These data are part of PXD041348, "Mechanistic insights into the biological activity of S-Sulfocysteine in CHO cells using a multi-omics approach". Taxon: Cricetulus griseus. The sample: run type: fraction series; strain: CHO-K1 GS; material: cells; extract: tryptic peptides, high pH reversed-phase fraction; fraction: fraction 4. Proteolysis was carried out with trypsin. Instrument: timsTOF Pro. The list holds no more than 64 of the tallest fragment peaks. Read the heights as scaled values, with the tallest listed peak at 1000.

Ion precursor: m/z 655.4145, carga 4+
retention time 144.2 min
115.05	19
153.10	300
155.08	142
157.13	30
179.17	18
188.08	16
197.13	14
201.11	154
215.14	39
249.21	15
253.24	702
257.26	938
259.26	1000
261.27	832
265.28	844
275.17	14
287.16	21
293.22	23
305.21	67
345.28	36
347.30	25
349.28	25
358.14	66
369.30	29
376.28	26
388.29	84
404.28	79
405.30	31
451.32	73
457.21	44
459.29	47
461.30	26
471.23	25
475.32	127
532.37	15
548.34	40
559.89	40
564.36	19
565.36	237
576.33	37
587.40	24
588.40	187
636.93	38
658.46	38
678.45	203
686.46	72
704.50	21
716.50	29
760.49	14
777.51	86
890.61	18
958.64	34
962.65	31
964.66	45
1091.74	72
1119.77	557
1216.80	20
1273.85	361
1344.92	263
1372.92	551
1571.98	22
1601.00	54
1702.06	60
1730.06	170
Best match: unidentified